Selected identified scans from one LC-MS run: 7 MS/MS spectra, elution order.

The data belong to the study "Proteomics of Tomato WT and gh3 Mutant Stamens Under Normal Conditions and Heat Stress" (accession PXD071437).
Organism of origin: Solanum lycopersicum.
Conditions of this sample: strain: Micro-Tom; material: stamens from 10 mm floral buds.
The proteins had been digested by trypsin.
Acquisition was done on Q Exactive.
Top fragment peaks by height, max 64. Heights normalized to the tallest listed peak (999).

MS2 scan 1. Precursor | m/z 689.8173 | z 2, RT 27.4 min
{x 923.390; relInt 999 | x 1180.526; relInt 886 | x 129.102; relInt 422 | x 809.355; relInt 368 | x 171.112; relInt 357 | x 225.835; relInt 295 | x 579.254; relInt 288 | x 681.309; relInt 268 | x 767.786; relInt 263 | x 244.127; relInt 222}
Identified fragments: {"y5": 579.254, "y7": 809.355, "y8": 923.390, "y11": 1180.526, "y1-H2O": 129.102, "a2": 171.112, "precursor-NH3++": 681.309}
Interpretation: TPSGLNTETNC(+57.02)GK (fairly confident, 90%)
Chemical formula: C54H91N17O23S
Calculated mass: 1377.6194 Da
Matched intensity: 82%
Backbone bonds with an ion: 4 of 12
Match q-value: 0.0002
Order not shown by the fragments: T1-P2, S3-L5, T7-E8, T9-K13

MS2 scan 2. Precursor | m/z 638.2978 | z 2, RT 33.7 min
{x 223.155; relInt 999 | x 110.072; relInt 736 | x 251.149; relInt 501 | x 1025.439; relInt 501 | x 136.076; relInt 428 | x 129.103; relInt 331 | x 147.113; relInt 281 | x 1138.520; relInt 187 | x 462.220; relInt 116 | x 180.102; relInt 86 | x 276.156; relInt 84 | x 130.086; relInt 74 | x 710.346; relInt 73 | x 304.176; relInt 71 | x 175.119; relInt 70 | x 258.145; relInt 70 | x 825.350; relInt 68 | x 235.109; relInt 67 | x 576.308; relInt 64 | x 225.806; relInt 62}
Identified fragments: {"y1": 147.113, "y2": 276.156, "y4": 462.220, "y6": 710.346, "y7": 825.350, "y9": 1025.439, "y10": 1138.520, "b2": 251.149, "y1-H2O": 129.103, "y1-NH3": 130.086, "y2-H2O": 258.145, "b3-H2O": 304.176, "a2": 223.155, "imm H": 110.072}
Interpretation: HIAEDTFGEEK (confident, 99%)
Chemical formula: C55H82N14O21
Calculated mass: 1274.5779 Da
Matched intensity: 84%
Backbone bonds with an ion: 7 of 10
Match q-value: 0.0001
Order not shown by the fragments: A3-E4, T6-F7, G8-E9

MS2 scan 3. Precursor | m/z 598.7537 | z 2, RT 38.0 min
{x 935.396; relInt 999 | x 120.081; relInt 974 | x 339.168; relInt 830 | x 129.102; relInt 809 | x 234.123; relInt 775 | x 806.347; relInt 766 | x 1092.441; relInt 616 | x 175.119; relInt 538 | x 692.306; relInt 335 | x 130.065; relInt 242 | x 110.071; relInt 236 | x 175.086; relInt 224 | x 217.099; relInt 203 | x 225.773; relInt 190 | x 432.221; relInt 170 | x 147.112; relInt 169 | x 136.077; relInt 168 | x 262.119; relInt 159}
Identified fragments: {"y1": 175.119, "y3": 432.221, "y5": 692.306, "y6": 806.347, "y7": 935.396, "b2": 262.119, "a2": 234.123, "imm F": 120.081}
Interpretation: NFENMEQER (confident, 99%)
Chemical formula: C48H73N15O19S
Calculated mass: 1195.4928 Da
Matched intensity: 56%
Backbone bonds with an ion: 5 of 8
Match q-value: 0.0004
Order not shown by the fragments: N1-F2, M5-E6, Q7-E8

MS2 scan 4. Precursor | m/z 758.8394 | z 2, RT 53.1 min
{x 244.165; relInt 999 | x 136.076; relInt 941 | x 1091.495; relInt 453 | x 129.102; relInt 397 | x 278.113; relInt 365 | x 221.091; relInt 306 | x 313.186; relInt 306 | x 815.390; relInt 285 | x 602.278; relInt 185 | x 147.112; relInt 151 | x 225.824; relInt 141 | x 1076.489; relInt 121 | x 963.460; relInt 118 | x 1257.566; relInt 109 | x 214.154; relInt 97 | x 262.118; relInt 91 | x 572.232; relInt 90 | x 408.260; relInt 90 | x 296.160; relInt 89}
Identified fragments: {"y1": 147.112, "y2": 244.165, "y5": 602.278, "y7": 815.390, "y9": 1076.489, "b2": 221.091, "b3": 278.113, "y1-H2O": 129.102, "internal NF": 262.118, "imm Y": 136.076}
Interpretation: YGGYNFNVENDPK (confident, 99%)
Chemical formula: C68H93N17O23
Calculated mass: 1515.6630 Da
Matched intensity: 72%
Backbone bonds with an ion: 7 of 12
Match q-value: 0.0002
Order not shown by the fragments: Y1-G2, N5-F6, N7-V8, E9-D11

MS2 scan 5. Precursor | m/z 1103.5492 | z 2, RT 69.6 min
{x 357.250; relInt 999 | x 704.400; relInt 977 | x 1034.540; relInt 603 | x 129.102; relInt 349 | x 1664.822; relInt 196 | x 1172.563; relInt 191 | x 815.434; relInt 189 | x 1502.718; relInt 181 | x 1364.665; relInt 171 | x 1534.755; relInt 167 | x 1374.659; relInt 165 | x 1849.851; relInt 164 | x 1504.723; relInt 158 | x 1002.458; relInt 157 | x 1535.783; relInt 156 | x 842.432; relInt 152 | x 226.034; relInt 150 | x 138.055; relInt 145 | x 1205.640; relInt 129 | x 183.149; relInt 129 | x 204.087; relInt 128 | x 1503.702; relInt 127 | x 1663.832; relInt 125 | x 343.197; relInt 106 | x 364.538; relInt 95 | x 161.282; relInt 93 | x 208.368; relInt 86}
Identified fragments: {"y3": 357.250, "y6": 704.400, "y9": 1034.540, "y12": 1364.665, "y14": 1534.755, "y15": 1663.832, "b3": 343.197, "b8": 842.432, "b9": 1002.458, "b11": 1172.563, "b13": 1374.659, "b14": 1502.718, "b17": 1849.851, "y1-H2O": 129.102, "y7-NH3": 815.434, "y15 isotope": 1664.822}
Interpretation: KVDAEEGLC(+57.02)GIAMQPSYPIK (fairly confident, 90%)
Chemical formula: C96H156N24O31S2
Calculated mass: 2205.0810 Da
Matched intensity: 78%
Backbone bonds with an ion: 9 of 19
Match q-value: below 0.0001
Order not shown by the fragments: K1-D3, A4-E5, G7-L8, G10-I11, A12-M13, P15-Y17, P18-K20

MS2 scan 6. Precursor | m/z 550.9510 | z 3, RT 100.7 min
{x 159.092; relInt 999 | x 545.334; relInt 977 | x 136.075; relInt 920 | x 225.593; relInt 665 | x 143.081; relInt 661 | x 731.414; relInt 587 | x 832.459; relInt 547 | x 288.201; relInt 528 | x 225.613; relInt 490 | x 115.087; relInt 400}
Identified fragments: {"y5": 545.334, "y6": 731.414, "y7": 832.459, "b2": 143.081, "a2": 115.087, "imm Y": 136.075, "imm W": 159.092}
Interpretation: AALYEAAETWVDALK (fairly confident, 90%)
Chemical formula: C76H115N17O24
Calculated mass: 1649.8301 Da
Matched intensity: 75%
Backbone bonds with an ion: 4 of 14
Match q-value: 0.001
Order not shown by the fragments: L3-E8, V11-K15

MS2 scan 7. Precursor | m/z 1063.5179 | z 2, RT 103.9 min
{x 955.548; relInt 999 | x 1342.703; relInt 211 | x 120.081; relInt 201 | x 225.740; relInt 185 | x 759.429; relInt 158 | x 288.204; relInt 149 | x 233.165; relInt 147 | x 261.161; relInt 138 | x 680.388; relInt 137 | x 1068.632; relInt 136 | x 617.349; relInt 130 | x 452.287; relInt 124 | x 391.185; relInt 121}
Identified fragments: {"y3": 391.185, "y5": 617.349, "y7": 759.429, "y9": 955.548, "y10": 1068.632, "y12": 1342.703, "b2": 261.161, "a2": 233.165, "internal PVAAL": 452.287, "imm F": 120.081}
Interpretation: IFTDC(+57.02)FNC(+57.02)LPVAALIDEK (fairly confident, 90%)
Chemical formula: C95H148N22O29S2
Calculated mass: 2125.0224 Da
Matched intensity: 83%
Backbone bonds with an ion: 7 of 17
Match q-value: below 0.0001
Order not shown by the fragments: I1-F2, T3-F6, N7-C8, P10-V11, D16-K18